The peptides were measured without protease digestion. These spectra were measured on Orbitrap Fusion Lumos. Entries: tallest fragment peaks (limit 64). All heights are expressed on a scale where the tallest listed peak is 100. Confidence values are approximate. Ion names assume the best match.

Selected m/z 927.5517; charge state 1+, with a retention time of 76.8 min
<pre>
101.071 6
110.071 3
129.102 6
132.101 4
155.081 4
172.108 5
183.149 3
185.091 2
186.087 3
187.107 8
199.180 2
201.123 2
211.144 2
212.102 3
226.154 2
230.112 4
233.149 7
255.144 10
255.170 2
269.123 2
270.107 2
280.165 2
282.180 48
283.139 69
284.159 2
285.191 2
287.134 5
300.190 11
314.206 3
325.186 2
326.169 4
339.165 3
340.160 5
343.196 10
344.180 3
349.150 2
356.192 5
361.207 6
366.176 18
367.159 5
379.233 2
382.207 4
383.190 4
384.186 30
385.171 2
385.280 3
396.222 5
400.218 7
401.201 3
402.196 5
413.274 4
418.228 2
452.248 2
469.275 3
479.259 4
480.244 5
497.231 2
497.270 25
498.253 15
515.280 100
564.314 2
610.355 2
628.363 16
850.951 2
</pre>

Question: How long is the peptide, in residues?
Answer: The peptide has 9 residues.

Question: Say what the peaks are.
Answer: y1 at 132.101 | y2 at 233.149 | y3 at 361.207 | y4 at 418.228 | y5 at 515.280 | y6 at 628.363 | b2 at 187.107 | b3 at 300.190 | b4 at 413.274 | y3-H2O at 343.196 | y4-H2O at 400.218 | y4-NH3 at 401.201 | y5-H2O at 497.270 | y5-NH3 at 498.253 | y6-H2O at 610.355 | a4 at 385.280 | internal-GQT-H2O at 269.123 | internal-PGQ at 283.139 | internal-GQT at 287.134 | internal-SIL at 314.206 | internal-PGQT at 384.186 | internal-LPGQ at 396.222 | Q immonium at 101.071

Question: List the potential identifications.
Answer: VSILPGQTL [99%]

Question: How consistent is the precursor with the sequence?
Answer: Computed m/z 927.5510, giving +0.8 ppm error.

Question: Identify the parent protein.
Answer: Retinoblastoma-like protein 1 (RBL1, P28749, Homo sapiens), residues 694 to 702.